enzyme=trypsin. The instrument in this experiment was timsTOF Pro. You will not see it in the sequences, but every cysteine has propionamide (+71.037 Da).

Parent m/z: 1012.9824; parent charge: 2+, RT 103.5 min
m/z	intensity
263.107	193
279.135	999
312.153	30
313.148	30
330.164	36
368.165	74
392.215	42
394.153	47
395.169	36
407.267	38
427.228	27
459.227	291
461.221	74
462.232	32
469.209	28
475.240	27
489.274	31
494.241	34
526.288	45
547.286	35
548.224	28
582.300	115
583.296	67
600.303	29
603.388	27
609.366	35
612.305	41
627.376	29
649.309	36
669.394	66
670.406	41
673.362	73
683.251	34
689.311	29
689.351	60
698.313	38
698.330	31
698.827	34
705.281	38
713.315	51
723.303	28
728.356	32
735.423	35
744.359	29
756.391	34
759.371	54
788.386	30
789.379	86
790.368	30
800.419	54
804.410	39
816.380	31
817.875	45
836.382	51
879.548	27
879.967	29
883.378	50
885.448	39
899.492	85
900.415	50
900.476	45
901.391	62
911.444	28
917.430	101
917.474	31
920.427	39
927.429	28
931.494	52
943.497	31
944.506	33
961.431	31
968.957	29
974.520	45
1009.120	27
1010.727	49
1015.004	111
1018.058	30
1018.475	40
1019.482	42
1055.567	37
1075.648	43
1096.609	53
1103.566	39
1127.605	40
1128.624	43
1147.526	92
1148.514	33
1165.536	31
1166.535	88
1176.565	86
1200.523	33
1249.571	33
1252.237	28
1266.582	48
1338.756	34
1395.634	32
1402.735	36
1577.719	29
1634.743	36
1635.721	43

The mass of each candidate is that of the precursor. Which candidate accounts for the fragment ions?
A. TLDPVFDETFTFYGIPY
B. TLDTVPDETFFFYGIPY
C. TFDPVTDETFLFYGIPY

Option A. Count the b and y ions that match: 12 for A, 6 for B and 5 for C.

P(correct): 0.99
Assignments:
279.135: y2
312.153: b3-H2O
330.164: b3
392.215: y3
459.227: internal DPVF
469.209: internal TFYG
526.288: b5
612.305: y5
673.362: b6
689.311: internal PVFDET
759.371: y6
788.386: b7
917.430: b8
1018.475: b9
1019.482: b9 iso1
1147.526: b10-H2O
1165.536: b10
1266.582: b11
1395.634: b12-H2O